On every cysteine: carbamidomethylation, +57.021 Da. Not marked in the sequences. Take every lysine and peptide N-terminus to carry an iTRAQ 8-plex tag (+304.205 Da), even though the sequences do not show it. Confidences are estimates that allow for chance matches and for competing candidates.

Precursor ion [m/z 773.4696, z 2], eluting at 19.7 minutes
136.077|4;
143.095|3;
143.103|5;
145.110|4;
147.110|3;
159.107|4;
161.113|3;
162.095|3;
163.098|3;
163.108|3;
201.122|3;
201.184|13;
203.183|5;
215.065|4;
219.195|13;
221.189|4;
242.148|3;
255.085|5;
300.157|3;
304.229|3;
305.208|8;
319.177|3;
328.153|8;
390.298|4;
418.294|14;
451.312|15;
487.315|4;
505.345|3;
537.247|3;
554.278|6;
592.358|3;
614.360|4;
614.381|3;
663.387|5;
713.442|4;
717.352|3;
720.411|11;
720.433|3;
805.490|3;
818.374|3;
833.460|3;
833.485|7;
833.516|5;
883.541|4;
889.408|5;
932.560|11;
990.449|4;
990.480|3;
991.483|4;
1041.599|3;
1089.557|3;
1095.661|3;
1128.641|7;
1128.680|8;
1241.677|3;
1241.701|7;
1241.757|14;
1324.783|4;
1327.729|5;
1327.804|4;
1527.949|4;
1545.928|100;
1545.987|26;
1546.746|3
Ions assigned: 451.312 y1 +K; 614.381 y2 +Y; 713.442 y3 +V; 883.541 y5 +GL; 1041.599 y7 +SA; 1128.641 y8 +S; 418.294 b1 +L; 592.358 b3 +SS; 663.387 b4 +A; 720.411 b5 +G; 833.485 b6 +L; 932.560 b7 +V; 487.315 b2-H2O; 390.298 a1; 1545.928 precursor; 242.148 int. AGL; 136.077 imm(Y); 305.208 tag ion
Rank 1: LSSAGLVYK (prob. 99%)
Mods: only the fixed ones | Formula: C57[13C]14H120N16[15N]2O19 | Monoisotopic mass: 1544.9388 Da | Precursor error: -9.1 ppm | Explained intensity: 47% | Cleavages seen: 8 of 8 | Observed mass: 1544.925 Da

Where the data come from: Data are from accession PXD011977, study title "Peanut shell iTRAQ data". Source organism: Arachis hypogaea. Recorded for this sample: run type: fraction series; material: shell; extract: high-pH reversed-phase peptide fraction; itraq channels: mixed treatment conditions. The proteins had been digested by trypsin. Acquired on TripleTOF 5600.